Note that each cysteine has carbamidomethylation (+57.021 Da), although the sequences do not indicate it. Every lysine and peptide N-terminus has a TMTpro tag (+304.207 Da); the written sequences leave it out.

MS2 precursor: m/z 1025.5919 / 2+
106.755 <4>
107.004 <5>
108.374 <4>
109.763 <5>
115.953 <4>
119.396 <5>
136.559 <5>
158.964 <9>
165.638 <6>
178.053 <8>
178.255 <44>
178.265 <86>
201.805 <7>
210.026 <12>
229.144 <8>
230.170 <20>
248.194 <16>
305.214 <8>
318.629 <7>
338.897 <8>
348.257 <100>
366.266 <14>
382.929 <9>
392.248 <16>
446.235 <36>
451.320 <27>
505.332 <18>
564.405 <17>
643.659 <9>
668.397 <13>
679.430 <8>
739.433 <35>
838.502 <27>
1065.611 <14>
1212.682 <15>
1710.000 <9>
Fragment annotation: 739.433: b4; 838.502: b5; 451.320: y1; 505.332: b2; 564.405: y2; 392.248: b1; 1212.682: y8; 1065.611: y7; 668.397: b3; 679.430: y3; 305.214: intact tag
First choice: SIYAVFGSEIDLK
Conf.: 0.99
Modifications: only the fixed ones
Elemental formula: C83[13C]14H154N16[15N]4O27
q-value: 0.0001
Neutral mass: 2049.169 Da
Order taken from the database: G7-I10

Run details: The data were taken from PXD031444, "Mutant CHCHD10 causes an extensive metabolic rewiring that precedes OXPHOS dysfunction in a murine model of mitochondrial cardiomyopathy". The biological material was derived from Mus musculus. Sample conditions: material: heart. Protease: trypsin. The fragmentation method was HCD, and the measurements were made on Orbitrap Fusion Lumos.